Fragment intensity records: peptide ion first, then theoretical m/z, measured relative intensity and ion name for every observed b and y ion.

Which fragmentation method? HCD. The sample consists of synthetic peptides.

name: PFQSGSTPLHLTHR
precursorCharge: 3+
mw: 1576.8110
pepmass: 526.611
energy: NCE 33
ions:
  - [175.119, 999, "y1"]
  - [245.128, 288, "b2"]
  - [312.178, 59, "y2"]
  - [332.188, 238, "y5^2+"]
  - [373.187, 70, "b3"]
  - [413.226, 270, "y3"]
  - [437.256, 274, "y7^2+"]
  - [487.780, 82, "y8^2+"]
  - [526.762, 105, "b10^2+"]
  - [559.807, 103, "y10^2+"]
  - [603.323, 386, "y11^2+"]
  - [663.369, 350, "y5"]
  - [740.886, 126, "y13^2+"]
  - [776.453, 145, "y6"]
  - [873.505, 524, "y7"]
  - [974.553, 62, "y8"]
  - [1118.607, 107, "y10"]
  - [1205.639, 136, "y11"]

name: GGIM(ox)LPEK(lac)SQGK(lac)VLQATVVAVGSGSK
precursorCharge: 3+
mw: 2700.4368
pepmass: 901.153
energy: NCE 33
ions:
  - [147.113, 94, "y1"]
  - [228.134, 450, "b3"]
  - [234.145, 87, "y2"]
  - [291.166, 99, "y3"]
  - [375.170, 722, "b4"]
  - [378.198, 205, "y4"]
  - [435.220, 999, "y5"]
  - [488.254, 652, "b5"]
  - [534.288, 527, "y6"]
  - [605.325, 866, "y7"]
  - [693.850, 109, "b12^2+"]
  - [704.394, 996, "y8"]
  - [714.349, 68, "b7"]
  - [803.462, 472, "y9"]
  - [904.510, 734, "y10"]
  - [914.465, 242, "b8"]
  - [975.547, 938, "y11"]
  - [1103.605, 608, "y12"]
  - [1186.577, 242, "b11"]
  - [1216.690, 492, "y13"]
  - [1315.758, 194, "y14"]
  - [1386.693, 152, "b12"]
  - [1485.762, 146, "b13"]

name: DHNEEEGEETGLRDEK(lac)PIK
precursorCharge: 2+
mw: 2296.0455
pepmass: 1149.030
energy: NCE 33
ions:
  - [147.113, 223, "y1"]
  - [253.093, 999, "b2"]
  - [260.197, 93, "y2"]
  - [357.250, 796, "y3"]
  - [367.136, 347, "b3"]
  - [496.179, 289, "b4"]
  - [557.366, 212, "y4"]
  - [625.221, 230, "b5"]
  - [686.408, 174, "y5"]
  - [754.264, 193, "b6"]
  - [772.402, 51, "y13^2+"]
  - [801.435, 47, "y6"]
  - [811.285, 85, "b7"]
  - [870.851, 78, "b15^2+"]
  - [940.328, 75, "b8"]
  - [957.536, 58, "y7"]
  - [970.909, 182, "b16^2+"]
  - [1019.435, 92, "b17^2+"]
  - [1022.987, 199, "y17^2+"]
  - [1069.370, 124, "b9"]
  - [1070.620, 42, "y8"]
  - [1075.977, 82, "b18^2+"]
  - [1091.517, 407, "y18^2+"]
  - [1127.642, 141, "y9"]
  - [1228.690, 173, "y10"]
  - [1357.732, 176, "y11"]
  - [1496.625, 75, "b13"]
  - [1543.796, 235, "y13"]
  - [1611.652, 148, "b14"]
  - [1672.839, 150, "y14"]
  - [1740.694, 130, "b15"]
  - [1801.881, 109, "y15"]
  - [1940.810, 139, "b16"]

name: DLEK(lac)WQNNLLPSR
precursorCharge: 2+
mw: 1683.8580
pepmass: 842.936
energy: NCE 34
ions:
  - [175.119, 169, "y1"]
  - [229.118, 141, "b2"]
  - [262.151, 32, "y2"]
  - [358.161, 77, "b3"]
  - [359.204, 999, "y3"]
  - [472.288, 200, "y4"]
  - [558.277, 81, "b4"]
  - [585.372, 48, "y5"]
  - [699.415, 59, "y6"]
  - [744.356, 47, "b5"]
  - [813.458, 197, "y7"]
  - [872.415, 14, "b6"]
  - [941.516, 291, "y8"]
  - [986.458, 8, "b7"]
  - [1100.501, 6, "b8"]
  - [1127.596, 417, "y9"]
  - [1213.585, 36, "b9"]
  - [1327.712, 105, "y10"]
  - [1456.754, 37, "y11"]

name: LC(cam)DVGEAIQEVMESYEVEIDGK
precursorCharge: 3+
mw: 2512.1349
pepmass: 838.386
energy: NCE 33
ions:
  - [147.113, 99, "y1"]
  - [204.134, 548, "y2"]
  - [274.122, 239, "b2"]
  - [319.161, 706, "y3"]
  - [389.149, 561, "b3"]
  - [432.245, 557, "y4"]
  - [488.217, 256, "b4"]
  - [545.239, 96, "b5"]
  - [561.288, 693, "y5"]
  - [660.356, 652, "y6"]
  - [674.281, 366, "b6"]
  - [745.319, 999, "b7"]
  - [789.399, 541, "y7"]
  - [858.403, 470, "b8"]
  - [952.462, 531, "y8"]
  - [986.461, 249, "b9"]
  - [1039.494, 861, "y9"]
  - [1115.504, 429, "b10"]
  - [1168.537, 590, "y10"]
  - [1214.572, 142, "b11"]
  - [1299.577, 676, "y11"]
  - [1398.646, 217, "y12"]
  - [1527.688, 152, "y13"]